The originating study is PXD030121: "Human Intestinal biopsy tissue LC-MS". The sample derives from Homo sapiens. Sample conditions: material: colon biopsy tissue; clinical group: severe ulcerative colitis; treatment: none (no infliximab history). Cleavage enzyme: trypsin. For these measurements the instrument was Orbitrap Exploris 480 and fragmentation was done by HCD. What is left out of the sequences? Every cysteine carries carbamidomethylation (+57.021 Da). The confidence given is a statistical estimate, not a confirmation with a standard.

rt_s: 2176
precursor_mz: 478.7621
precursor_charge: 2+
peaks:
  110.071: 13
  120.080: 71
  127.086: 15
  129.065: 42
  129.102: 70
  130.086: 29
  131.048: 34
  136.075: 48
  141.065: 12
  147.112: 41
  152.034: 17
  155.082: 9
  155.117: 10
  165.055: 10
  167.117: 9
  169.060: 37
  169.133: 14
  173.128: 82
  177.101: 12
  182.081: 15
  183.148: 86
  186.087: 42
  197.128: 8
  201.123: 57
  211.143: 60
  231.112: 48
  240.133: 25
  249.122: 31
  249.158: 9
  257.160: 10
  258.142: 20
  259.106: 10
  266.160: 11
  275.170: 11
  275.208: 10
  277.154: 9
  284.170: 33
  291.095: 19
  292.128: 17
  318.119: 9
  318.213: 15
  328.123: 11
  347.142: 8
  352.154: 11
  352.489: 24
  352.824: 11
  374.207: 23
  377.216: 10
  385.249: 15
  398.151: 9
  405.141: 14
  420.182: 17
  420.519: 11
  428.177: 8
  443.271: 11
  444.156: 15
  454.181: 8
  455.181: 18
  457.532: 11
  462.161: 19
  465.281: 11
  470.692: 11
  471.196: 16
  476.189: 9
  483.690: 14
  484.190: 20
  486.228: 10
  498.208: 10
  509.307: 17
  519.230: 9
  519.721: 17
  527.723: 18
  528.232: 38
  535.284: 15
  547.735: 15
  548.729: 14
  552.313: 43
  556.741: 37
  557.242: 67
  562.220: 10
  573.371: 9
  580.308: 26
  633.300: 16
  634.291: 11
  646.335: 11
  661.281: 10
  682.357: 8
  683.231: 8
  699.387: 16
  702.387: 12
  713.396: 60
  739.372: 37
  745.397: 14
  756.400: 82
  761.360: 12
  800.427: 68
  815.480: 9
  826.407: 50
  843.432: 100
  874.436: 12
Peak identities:
y_1	147.11
y_2	318.21
y_3	465.28
y_4	552.31
y_6	756.40
y_7	843.43
b_2	201.12
b_3	258.14
y_1-18	129.10
y_1-17	130.09
y_4-17	535.28
y_5-17	682.36
y_6-17	739.37
y_7-17	826.41
b_3-18	240.13
a_2	173.13
SGF internal	292.13
immonium F	120.08
Best hit: LSGFSFK(carb)K
Certainty: very likely, 90%
Calculated monoisotopic mass: 955.5127 Da | Explained intensity: 33% | Backbone bonds with an ion: 7 of 7 | Organism: Homo sapiens | Observed mass: 955.510 Da | Residues the ladder does not order: none